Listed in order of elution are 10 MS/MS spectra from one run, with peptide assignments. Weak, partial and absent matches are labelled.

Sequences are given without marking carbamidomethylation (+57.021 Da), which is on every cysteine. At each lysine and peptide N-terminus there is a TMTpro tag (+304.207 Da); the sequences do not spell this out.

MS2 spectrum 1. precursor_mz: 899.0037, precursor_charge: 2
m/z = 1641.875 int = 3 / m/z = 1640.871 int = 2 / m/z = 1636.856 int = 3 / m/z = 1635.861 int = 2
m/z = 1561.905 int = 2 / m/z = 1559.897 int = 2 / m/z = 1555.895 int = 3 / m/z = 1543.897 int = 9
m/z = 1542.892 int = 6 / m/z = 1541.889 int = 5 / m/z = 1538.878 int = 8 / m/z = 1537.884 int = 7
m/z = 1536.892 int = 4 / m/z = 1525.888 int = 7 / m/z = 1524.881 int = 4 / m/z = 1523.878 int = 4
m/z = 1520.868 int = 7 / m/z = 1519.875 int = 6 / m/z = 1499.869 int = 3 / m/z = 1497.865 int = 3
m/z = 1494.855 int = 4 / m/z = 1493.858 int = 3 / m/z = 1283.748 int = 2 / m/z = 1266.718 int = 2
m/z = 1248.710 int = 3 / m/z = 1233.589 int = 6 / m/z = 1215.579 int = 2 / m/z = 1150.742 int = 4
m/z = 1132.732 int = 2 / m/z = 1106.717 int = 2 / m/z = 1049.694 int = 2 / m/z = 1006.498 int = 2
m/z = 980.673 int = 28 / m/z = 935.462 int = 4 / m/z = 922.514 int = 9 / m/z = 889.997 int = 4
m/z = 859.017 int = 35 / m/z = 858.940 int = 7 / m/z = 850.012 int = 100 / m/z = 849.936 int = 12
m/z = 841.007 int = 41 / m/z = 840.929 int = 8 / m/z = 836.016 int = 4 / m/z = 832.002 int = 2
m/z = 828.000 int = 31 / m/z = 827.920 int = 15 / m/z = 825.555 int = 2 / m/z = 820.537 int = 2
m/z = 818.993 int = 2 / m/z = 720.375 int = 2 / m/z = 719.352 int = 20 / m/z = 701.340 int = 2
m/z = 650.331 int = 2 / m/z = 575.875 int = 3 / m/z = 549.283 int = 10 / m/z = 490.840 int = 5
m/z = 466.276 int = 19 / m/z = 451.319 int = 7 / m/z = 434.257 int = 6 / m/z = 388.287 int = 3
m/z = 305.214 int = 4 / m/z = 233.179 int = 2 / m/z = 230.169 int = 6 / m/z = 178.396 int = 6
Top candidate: EDTS[Phospho]PKK (confidence 98%)
Theoretical neutral mass: 1795.9903 Da; Explained intensity: 37%; Bond coverage: 5 of 6; Organism: Homo sapiens
Peak assignments: whole tag (305.214); b(1) (434.257); y(1) (451.319); b(2) (549.283); y(5)-H3PO4++ (575.875); b(3) (650.331); b(4)-H3PO4 (719.352); p-H3PO4++ (850.012); p-H2O++ (889.997); y(3) (980.673); y(4)-H3PO4 (1049.694); y(5)-H3PO4 (1150.742); y(5) (1248.710)

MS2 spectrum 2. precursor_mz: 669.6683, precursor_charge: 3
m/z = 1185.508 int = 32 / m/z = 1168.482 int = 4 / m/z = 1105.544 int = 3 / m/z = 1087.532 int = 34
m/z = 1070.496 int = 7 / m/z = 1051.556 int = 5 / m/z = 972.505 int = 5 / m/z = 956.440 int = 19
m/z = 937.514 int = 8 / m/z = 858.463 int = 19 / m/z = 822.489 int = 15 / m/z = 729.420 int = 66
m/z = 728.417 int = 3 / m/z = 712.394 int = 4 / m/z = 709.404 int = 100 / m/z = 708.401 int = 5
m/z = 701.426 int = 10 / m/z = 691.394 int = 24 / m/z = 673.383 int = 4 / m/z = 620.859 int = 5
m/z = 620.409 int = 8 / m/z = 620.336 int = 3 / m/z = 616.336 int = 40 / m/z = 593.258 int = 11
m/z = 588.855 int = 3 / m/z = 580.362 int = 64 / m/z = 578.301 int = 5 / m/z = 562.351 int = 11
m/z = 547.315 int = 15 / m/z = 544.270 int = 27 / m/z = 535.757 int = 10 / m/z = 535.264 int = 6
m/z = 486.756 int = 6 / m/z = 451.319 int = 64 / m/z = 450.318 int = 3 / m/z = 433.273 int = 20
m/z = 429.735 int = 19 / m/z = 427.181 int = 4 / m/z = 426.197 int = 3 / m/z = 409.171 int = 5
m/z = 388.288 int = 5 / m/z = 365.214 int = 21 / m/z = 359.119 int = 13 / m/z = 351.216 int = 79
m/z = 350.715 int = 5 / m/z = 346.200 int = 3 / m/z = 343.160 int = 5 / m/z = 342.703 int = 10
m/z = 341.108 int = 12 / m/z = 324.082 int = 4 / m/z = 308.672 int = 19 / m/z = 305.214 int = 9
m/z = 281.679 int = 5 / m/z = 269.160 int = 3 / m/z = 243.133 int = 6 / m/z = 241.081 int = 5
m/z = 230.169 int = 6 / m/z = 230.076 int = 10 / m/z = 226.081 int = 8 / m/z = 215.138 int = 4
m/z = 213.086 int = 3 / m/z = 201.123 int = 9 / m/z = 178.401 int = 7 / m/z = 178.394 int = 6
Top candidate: QNS[Phospho]IENDIEEK (confidence 99%)
Theoretical neutral mass: 2005.9855 Da; Explained intensity: 64%; Bond coverage: 8 of 10; Organism: Homo sapiens
Peak assignments: IE-CO internal (215.138); ND internal (230.076); IE internal (243.133); y(2)-H2O++ (281.679); whole tag (305.214); END-H2O internal (341.108); NDI internal (343.160); y(3)-H2O++ (346.200); END internal (359.119); b(1) (433.273); y(1) (451.319); b(2) (547.315); y(2)-H2O (562.351); y(2) (580.362); b(3)-H3PO4 (616.336); y(3)-H2O (691.394); y(3) (709.404); b(4)-H3PO4 (729.420); y(4) (822.489); b(5)-H3PO4 (858.463); y(5) (937.514); b(5) (956.440); b(6)-H3PO4 (972.505); y(6) (1051.556); b(7)-H3PO4 (1087.532); b(7)-NH3 (1168.482); b(7) (1185.508)

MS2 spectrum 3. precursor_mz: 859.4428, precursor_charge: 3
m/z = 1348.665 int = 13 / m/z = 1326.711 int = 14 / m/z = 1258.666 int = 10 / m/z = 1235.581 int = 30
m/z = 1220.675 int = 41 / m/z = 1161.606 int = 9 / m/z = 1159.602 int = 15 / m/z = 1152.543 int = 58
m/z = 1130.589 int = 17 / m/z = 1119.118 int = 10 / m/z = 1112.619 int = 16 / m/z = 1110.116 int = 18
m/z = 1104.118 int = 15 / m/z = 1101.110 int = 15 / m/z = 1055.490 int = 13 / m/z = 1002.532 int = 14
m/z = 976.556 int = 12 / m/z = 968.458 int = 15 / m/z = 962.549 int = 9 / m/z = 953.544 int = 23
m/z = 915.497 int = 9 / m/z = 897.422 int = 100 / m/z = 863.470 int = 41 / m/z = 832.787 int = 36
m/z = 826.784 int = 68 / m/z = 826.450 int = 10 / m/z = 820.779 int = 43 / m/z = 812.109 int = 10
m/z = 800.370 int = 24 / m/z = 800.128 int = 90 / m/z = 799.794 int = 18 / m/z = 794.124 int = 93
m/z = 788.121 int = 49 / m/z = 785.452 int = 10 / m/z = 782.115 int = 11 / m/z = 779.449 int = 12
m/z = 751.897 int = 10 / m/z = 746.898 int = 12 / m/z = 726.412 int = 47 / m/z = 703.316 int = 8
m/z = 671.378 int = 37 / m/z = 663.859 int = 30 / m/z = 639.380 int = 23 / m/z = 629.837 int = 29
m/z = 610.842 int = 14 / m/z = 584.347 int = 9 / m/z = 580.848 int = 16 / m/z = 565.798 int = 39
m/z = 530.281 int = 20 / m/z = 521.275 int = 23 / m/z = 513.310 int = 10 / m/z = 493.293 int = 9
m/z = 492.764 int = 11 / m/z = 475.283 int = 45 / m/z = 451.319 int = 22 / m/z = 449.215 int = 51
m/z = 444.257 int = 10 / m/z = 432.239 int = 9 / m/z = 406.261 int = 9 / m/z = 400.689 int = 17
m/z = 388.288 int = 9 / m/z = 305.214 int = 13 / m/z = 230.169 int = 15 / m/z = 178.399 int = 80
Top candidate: TS[Phospho]PSKS[Phospho]PFLHSGMK (confidence 90%); else TS[Phospho]PS[Phospho]KSPFLHSGMK (confidence 5%)
Theoretical neutral mass: 2575.3092 Da; Explained intensity: 27%; Bond coverage: 8 of 13; Organism: Homo sapiens
Peak assignments (best match): whole tag (305.214); b(1) (406.261); y(5)++ (432.239); y(1) (451.319); b(2)-H3PO4 (475.283); y(8)++ (610.842); b(6)-H3PO4++ (629.837); y(3) (639.380); y(4) (726.412); b(8)-H3PO4++ (751.897); p-H3PO4+++ (826.784); y(5) (863.470); y(12)-H3PO4++ (953.544); y(6) (976.556); y(12)++ (1002.532); y(8) (1220.675); b(6)-H3PO4 (1258.666)

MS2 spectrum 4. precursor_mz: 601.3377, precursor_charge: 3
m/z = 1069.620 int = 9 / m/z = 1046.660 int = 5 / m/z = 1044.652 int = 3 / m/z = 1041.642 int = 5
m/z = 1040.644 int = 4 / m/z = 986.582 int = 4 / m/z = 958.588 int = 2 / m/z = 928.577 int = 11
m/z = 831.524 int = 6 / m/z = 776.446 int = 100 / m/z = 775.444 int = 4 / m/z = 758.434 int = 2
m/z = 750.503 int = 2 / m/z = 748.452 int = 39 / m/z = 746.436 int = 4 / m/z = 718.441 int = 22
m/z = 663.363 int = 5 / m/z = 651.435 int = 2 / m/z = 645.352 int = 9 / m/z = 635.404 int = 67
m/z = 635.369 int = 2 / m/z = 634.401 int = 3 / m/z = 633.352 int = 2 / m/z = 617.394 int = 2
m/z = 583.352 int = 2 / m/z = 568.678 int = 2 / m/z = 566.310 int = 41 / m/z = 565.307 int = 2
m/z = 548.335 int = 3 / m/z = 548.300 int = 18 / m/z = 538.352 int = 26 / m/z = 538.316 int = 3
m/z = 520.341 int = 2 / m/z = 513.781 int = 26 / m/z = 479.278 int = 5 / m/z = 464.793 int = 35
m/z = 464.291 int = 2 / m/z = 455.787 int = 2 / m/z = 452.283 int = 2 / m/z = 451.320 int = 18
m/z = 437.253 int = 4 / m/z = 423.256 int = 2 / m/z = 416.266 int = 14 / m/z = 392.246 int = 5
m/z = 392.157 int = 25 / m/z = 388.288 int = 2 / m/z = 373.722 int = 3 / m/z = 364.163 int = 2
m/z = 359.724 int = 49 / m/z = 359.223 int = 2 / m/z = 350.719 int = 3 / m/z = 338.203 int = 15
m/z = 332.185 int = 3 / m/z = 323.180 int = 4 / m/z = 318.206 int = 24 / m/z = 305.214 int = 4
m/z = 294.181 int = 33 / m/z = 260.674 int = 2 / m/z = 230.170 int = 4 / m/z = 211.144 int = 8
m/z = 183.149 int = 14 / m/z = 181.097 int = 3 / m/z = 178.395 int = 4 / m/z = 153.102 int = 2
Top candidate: SSSPIPLT[Phospho]PSK (confidence 99%)
Theoretical neutral mass: 1800.9884 Da; Explained intensity: 82%; Bond coverage: 9 of 10; Organism: Homo sapiens
Peak assignments: PI-CO internal (183.149); PI internal (211.144); y(2)-H2O++ (260.674); whole tag (305.214); y(3)++ (318.206); y(4)-H3PO4++ (359.724); PLT[Phospho] internal (392.157); b(1) (392.246); y(5)-H3PO4++ (416.266); y(1) (451.320); y(6)-H3PO4++ (464.793); b(2) (479.278); y(6)++ (513.781); y(2)-H2O (520.341); a(3) (538.316); y(2) (538.352); b(3)-H2O (548.300); b(3) (566.310); p-H3PO4+++ (568.678); y(3)-H2O (617.394); a(4) (635.369); y(3) (635.404); b(4)-H2O (645.352); b(4) (663.363); y(4)-H3PO4 (718.441); a(5) (748.452); b(5)-H2O (758.434); b(5) (776.446); y(5)-H3PO4 (831.524); y(6)-H3PO4 (928.577); a(7) (958.588); b(7) (986.582); b(8)-H3PO4 (1069.620)

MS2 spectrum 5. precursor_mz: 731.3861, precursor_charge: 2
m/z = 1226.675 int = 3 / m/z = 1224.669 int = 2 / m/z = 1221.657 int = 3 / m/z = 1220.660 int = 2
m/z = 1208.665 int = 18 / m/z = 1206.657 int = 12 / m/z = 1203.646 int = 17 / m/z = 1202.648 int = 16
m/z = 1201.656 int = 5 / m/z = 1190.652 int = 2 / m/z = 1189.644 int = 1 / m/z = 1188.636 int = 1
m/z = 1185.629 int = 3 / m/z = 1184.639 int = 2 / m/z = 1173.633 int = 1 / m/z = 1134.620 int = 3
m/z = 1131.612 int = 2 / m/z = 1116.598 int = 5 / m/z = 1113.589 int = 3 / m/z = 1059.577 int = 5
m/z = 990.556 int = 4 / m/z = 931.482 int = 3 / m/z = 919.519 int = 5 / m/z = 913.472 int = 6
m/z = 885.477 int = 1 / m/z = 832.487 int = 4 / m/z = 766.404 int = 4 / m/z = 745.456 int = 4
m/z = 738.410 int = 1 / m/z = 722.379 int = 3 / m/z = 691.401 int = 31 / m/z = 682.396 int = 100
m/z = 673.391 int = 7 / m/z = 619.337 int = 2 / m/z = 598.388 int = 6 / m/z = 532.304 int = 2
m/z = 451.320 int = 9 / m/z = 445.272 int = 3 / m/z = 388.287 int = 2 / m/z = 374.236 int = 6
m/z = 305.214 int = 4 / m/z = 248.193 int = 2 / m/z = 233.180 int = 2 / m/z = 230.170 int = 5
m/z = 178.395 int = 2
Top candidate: S[Phospho]ASSFFK (confidence 99%)
Theoretical neutral mass: 1460.7562 Da; Explained intensity: 48%; Bond coverage: 6 of 6; Organism: Homo sapiens
Peak assignments: whole tag (305.214); b(2)-H3PO4 (445.272); y(1) (451.320); b(3)-H3PO4 (532.304); y(2) (598.388); b(4)-H3PO4 (619.337); p-H3PO4++ (682.396); p-H2O++ (722.379); y(3) (745.456); b(5)-H3PO4 (766.404); y(4) (832.487); b(6)-H3PO4 (913.472); y(5) (919.519); y(6) (990.556)

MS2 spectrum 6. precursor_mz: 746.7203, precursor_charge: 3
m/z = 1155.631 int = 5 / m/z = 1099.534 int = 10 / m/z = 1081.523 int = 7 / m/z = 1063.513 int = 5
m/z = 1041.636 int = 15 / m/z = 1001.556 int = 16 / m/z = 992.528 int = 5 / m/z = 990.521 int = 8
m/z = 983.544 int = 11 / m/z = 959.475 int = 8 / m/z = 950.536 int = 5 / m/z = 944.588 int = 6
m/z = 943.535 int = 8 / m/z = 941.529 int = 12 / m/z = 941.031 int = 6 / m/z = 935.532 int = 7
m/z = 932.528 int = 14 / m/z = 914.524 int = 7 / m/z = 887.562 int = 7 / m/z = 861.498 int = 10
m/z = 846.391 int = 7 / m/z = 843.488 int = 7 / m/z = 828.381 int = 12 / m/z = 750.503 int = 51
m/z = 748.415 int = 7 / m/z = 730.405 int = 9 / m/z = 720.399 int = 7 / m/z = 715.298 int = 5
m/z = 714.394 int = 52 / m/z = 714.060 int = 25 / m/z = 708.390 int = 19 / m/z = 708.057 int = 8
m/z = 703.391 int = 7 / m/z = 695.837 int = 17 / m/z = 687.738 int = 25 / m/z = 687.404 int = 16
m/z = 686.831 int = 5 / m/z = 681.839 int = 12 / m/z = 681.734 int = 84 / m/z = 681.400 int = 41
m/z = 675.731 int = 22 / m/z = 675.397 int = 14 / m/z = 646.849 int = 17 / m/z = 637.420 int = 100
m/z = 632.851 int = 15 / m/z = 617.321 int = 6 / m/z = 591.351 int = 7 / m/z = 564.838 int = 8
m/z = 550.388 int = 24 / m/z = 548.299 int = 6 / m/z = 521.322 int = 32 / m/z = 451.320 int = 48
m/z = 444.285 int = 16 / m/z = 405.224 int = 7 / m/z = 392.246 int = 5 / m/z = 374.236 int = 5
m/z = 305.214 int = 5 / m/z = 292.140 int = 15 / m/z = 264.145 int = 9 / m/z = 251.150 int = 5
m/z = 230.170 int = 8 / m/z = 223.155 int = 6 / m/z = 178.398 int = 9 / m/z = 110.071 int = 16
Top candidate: SSS[Phospho]SLLAS[Phospho]PGHISVK (confidence 50%); else SS[Phospho]SSLLAS[Phospho]PGHISVK (confidence 40%); else S[Phospho]SSSLLAS[Phospho]PGHISVK (confidence 5%)
Organism: Homo sapiens
Peak assignments (best match): immonium H (110.071); HI-CO internal (223.155); HI internal (251.150); PGH internal (292.140); whole tag (305.214); b(1) (392.246); PGHI internal (405.224); y(5)++ (444.285); y(1) (451.320); y(7)++ (521.322); b(3)-H3PO4 (548.299); y(2) (550.388); y(9)-H3PO4++ (591.351); y(3) (637.420); b(11)-H3PO4++ (695.837); p-H3PO4+++ (714.060); p-H3PO4+++ M+1 (714.394); b(4)-H2O (715.298); b(5)-H3PO4 (748.415); y(4) (750.503); b(5)-H2O (828.381); b(5) (846.391); b(6)-H3PO4 (861.498); y(5) (887.562); b(7)-H3PO4 (932.528); y(6) (944.588); b(6) (959.475); y(7) (1041.636); b(8)-H3PO4 (1099.534)

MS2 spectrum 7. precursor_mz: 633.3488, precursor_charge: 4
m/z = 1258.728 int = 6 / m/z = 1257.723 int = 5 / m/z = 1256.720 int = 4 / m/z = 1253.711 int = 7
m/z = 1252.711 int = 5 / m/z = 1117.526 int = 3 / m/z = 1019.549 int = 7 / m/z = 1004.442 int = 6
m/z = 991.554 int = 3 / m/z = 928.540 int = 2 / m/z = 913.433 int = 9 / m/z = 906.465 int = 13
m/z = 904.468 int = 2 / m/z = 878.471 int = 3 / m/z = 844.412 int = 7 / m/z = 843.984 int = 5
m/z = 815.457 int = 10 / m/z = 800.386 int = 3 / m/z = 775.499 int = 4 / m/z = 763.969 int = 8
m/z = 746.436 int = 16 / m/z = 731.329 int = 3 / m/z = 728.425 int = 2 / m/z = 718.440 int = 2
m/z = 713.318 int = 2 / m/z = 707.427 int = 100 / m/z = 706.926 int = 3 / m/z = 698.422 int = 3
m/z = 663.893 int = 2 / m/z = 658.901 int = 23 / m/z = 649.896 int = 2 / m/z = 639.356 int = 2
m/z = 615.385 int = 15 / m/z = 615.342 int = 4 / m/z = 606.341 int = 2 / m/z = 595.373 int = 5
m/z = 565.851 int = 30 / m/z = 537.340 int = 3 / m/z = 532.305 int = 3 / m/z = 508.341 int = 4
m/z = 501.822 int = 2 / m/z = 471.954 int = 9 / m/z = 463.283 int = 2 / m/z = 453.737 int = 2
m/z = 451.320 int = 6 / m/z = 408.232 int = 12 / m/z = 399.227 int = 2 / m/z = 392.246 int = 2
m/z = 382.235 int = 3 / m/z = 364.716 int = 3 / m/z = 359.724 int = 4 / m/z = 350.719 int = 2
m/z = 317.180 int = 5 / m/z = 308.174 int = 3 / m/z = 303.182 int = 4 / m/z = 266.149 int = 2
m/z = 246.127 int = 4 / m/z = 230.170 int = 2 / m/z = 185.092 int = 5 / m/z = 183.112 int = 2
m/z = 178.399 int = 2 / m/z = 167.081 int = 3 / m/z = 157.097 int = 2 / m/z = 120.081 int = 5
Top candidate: SAS[Phospho]TLCLPSVGAARPQVK (confidence 95%)
Theoretical neutral mass: 2529.3635 Da; Explained intensity: 67%; Bond coverage: 13 of 17
Peak assignments: VG internal (157.097); PS-H2O internal (167.081); PS internal (185.092); b(1) (392.246); y(1) (451.320); b(2) (463.283); y(11)+++ (471.954); y(6)++ (501.822); b(3)-H3PO4 (532.305); y(7)++ (537.340); y(8)++ (565.851); y(9)++ (615.385); y(10)-H2O++ (649.896); y(10)++ (658.901); y(11)-H2O++ (698.422); y(11)++ (707.427); b(4)-H2O (713.318); b(4) (731.329); b(5)-H3PO4 (746.436); y(12)++ (763.969); y(4) (775.499); y(13)++ (843.984); b(5) (844.412); b(6)-H3PO4 (906.465); b(6) (1004.442); b(7)-H3PO4 (1019.549); b(7) (1117.526)

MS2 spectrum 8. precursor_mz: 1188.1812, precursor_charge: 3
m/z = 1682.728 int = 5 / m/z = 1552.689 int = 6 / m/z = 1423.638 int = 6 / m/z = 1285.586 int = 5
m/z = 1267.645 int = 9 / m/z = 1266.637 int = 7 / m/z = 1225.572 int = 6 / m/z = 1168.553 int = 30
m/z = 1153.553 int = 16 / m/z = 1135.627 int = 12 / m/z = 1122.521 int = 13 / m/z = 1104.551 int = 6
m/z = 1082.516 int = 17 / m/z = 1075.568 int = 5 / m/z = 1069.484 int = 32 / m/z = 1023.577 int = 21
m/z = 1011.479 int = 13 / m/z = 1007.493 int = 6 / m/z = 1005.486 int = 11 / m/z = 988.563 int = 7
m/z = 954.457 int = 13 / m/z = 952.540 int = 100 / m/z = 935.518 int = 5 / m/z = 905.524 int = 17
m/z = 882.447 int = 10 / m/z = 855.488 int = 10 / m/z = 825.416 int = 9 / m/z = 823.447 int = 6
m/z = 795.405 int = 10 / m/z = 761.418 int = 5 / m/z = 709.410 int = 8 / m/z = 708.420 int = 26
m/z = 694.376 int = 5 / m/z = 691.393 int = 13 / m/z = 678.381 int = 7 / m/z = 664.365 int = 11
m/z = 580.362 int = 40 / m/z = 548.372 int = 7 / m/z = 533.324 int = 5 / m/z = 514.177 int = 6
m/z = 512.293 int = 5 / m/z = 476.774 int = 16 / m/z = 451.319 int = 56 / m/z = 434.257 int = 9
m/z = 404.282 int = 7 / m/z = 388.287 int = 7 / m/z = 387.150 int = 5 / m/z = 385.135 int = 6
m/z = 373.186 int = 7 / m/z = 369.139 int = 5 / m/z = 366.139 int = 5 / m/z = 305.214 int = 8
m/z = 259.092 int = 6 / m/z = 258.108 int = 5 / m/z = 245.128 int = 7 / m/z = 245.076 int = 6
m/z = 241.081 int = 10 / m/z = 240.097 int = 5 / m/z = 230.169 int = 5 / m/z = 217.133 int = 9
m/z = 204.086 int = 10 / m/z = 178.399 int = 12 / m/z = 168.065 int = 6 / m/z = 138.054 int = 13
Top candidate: VEMMSEAALNGNGDDLNNYDS[Phospho]DDQEK (confidence 90%)
Theoretical neutral mass: 3561.5410 Da; Explained intensity: 35%; Bond coverage: 12 of 25; Organism: Homo sapiens
Peak assignments: whole tag (305.214); b(1) (404.282); y(1) (451.319); b(2) (533.324); y(2) (580.362); b(3) (664.365); y(3)-NH3 (691.393); y(3) (708.420); b(4) (795.405); y(4) (823.447); y(6)-H3PO4 (1007.493); b(6) (1011.479); b(7) (1082.516); y(7)-H3PO4 (1122.521); b(8) (1153.553); b(9) (1266.637); b(9) M+1 (1267.645); y(8)-H3PO4 (1285.586)

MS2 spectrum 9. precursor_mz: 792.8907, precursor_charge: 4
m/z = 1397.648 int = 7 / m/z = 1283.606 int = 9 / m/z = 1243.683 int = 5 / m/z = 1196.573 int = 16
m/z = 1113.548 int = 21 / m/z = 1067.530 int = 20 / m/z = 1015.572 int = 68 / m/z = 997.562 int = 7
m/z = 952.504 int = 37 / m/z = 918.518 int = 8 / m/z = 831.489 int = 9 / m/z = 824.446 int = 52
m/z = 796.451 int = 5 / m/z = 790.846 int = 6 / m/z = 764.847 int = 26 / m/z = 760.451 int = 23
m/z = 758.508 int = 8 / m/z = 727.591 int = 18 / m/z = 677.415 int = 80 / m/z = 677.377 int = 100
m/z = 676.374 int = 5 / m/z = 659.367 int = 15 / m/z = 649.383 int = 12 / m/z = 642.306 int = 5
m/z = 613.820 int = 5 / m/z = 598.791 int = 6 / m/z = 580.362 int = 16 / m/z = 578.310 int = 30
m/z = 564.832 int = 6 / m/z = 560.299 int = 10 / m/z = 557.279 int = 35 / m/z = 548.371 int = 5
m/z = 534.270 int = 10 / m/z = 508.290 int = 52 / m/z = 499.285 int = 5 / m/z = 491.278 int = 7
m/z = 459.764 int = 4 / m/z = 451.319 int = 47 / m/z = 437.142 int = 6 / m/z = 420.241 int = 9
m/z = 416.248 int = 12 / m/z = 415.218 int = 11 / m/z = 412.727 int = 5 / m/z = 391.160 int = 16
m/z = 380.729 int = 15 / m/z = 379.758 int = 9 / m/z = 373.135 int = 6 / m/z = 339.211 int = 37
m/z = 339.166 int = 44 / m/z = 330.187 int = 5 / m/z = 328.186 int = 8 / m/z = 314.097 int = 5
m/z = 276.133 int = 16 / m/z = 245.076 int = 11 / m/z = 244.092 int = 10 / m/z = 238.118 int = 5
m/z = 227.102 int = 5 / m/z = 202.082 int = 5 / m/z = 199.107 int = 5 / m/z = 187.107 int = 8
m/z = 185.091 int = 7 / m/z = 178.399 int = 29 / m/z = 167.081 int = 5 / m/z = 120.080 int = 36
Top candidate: DASVFQDESNMSVLDIPSAT[Phospho]PEK (confidence 99%)
Theoretical neutral mass: 3167.5231 Da; Explained intensity: 82%; Bond coverage: 15 of 22; Organism: Homo sapiens
Peak assignments: immonium F (120.080); PS-H2O internal (167.081); PS internal (185.091); SV internal (187.107); PE-CO internal (199.107); SN internal (202.082); PE internal (227.102); QD internal (244.092); DE internal (245.076); FQ internal (276.133); VLD internal (328.186); y(3)++ (339.211); QDE internal (373.135); y(4)-H3PO4++ (380.729); FQD internal (391.160); SVLD internal (415.218); y(5)-H3PO4++ (416.248); b(1) (420.241); PSAT[Phospho] internal (437.142); y(1) (451.319); y(6)-H3PO4++ (459.764); b(2) (491.278); y(7)-H3PO4++ (508.290); y(7)++ (557.279); b(3)-H2O (560.299); y(8)-H3PO4++ (564.832); b(3) (578.310); y(2) (580.362); y(8)++ (613.820); a(4) (649.383); b(4)-H2O (659.367); b(4) (677.377); y(3) (677.415); y(4)-H3PO4 (760.451); a(5) (796.451); b(5) (824.446); y(5)-H3PO4 (831.489); y(6)-H3PO4 (918.518); b(6) (952.504); y(7)-H3PO4 (1015.572); b(7) (1067.530); y(7) (1113.548); b(8) (1196.573); y(9)-H3PO4 (1243.683); b(9) (1283.606); b(10) (1397.648)

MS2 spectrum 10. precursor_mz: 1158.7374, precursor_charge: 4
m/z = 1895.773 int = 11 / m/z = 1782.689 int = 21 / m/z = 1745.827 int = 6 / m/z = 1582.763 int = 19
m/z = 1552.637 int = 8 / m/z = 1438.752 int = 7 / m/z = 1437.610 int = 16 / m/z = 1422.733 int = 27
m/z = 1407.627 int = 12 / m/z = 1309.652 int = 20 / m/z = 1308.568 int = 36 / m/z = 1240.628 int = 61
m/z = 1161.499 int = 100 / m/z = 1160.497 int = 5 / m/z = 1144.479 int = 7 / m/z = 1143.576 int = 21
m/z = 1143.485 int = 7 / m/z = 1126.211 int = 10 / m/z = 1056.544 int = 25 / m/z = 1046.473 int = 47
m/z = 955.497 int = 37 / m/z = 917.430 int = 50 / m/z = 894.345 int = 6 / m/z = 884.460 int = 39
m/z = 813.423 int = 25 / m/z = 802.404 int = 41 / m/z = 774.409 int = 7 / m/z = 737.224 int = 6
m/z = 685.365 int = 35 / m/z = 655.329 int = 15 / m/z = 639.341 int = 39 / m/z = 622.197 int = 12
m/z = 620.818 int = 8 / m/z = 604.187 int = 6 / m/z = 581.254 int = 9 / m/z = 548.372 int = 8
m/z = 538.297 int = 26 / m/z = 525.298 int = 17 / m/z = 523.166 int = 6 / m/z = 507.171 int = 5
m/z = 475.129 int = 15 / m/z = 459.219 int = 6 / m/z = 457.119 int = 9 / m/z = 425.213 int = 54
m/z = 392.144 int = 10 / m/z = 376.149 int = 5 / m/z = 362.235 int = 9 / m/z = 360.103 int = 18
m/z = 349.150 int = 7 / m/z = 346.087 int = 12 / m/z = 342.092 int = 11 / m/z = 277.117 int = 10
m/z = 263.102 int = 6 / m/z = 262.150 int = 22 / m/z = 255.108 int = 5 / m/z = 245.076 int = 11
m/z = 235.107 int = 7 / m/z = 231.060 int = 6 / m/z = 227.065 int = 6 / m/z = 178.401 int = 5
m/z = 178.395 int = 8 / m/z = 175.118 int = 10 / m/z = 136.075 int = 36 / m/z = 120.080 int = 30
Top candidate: GYNYDEDFEDDDLYGQSVEDDYCIS[Phospho]PSTAAQFIYSR (confidence 99%)
Theoretical neutral mass: 4630.9121 Da; Explained intensity: 91%; Bond coverage: 24 of 35; Organism: Homo sapiens
Peak assignments: immonium F (120.080); immonium Y (136.075); y(1) (175.118); DE-H2O internal (227.065); DD internal (231.060); DF-CO internal (235.107); DE internal (245.076); y(2) (262.150); DF internal (263.102); FE internal (277.117); DED-H2O internal (342.092); DDD internal (346.087); YGQ internal (349.150); DED internal (360.103); b(1) (362.235); EDF internal (392.144); y(3) (425.213); EDDD internal (475.129); DEDF internal (507.171); YDED internal (523.166); b(2) (525.298); y(4) (538.297); y(11)++ (620.818); b(3) (639.341); y(12)-H3PO4++ (655.329); y(5) (685.365); a(4) (774.409); b(4) (802.404); y(6) (813.423); y(7) (884.460); b(5) (917.430); y(8) (955.497); b(6) (1046.473); y(9) (1056.544); b(7)-H2O (1143.485); y(10) (1143.576); b(7)-NH3 (1144.479); b(7) (1161.499); y(11) (1240.628); b(8) (1308.568); y(12)-H3PO4 (1309.652); y(12) (1407.627); y(13)-H3PO4 (1422.733); b(9) (1437.610); b(10) (1552.637); y(14)-H3PO4 (1582.763); y(15)-H3PO4 (1745.827); b(12) (1782.689); b(13) (1895.773)

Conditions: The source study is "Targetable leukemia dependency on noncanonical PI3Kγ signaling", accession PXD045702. The material is from Homo sapiens. Sample details: extract: phosphopeptide enrichment (Fe-NTA). Enzyme used for proteolysis: trypsin. The instrument in this experiment was Orbitrap Fusion Lumos; ions were fragmented by HCD.